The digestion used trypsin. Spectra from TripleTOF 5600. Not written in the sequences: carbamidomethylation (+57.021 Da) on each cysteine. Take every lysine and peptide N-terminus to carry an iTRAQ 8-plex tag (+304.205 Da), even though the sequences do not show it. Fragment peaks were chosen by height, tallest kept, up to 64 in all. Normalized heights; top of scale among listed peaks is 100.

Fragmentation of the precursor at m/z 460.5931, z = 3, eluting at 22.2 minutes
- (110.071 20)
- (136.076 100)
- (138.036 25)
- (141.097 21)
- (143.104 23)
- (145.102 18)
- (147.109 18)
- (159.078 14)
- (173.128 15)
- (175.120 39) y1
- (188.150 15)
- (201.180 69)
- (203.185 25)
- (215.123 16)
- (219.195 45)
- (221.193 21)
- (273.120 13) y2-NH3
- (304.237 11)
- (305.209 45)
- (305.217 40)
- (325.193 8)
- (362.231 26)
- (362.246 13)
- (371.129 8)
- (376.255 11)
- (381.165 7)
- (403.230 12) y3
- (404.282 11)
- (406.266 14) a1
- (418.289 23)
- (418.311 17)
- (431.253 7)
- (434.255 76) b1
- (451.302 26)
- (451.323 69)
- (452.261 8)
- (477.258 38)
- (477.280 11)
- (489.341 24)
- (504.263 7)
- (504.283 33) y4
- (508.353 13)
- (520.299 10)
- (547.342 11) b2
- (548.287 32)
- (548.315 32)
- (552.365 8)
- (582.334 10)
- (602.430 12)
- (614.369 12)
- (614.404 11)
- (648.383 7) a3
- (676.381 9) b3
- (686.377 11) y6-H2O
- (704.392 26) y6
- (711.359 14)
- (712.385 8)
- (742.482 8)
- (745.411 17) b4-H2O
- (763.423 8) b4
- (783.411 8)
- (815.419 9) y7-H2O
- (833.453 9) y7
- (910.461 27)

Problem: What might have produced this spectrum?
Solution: ELESLTLDR
Estimated confidence: 99%
Alternative assignments: none close